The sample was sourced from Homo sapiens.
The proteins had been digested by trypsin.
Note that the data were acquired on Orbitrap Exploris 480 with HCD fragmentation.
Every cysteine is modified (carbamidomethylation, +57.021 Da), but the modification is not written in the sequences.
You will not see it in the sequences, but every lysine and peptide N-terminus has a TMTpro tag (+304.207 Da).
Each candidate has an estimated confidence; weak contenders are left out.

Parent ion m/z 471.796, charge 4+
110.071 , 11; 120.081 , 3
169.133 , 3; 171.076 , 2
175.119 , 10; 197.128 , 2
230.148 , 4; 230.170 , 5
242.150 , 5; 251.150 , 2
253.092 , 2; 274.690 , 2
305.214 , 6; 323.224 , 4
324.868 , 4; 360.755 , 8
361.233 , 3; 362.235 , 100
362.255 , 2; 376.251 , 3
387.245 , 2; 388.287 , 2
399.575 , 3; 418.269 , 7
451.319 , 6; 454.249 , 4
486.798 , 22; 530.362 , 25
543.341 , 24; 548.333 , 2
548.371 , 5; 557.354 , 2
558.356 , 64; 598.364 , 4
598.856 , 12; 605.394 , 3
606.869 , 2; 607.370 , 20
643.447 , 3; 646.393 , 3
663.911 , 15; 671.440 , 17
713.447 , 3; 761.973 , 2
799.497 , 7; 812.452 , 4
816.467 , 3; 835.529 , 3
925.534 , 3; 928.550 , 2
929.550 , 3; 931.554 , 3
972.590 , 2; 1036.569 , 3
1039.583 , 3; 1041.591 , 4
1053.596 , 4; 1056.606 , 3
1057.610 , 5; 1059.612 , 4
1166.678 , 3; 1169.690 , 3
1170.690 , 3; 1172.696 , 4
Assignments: 175.12 = y1 +R, 360.76 = y3²⁺ +LK, 835.53 = y4 +D, 418.27 = y4²⁺, 972.59 = y5 +H, 486.80 = y5²⁺, 324.87 = y5³⁺, 543.34 = y6²⁺ +L, 607.37 = y7²⁺ +Q, 663.91 = y8²⁺ +L, 713.45 = y9²⁺ +V, 761.97 = y10²⁺ +P, 362.24 = b1 +G, 558.36 = b3 +PV, 671.44 = b4 +L, 799.50 = b5 +Q, 598.36 = y7-H2O²⁺, 598.86 = y7-NH3²⁺, 530.36 = a3, 643.45 = a4, 169.13 = int. PV-CO, 197.13 = int. PV, 242.15 = int. LQ, 251.15 = int. LH, 253.09 = int. HD, 110.07 = immonium H, 305.21 = tag ion
Best match: GPVLQLHDLKR
Estimated probability: 0.99
Modified residues: only the fixed ones; Matched intensity: 76%; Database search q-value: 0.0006; Precursor neutral mass: 1883.155 Da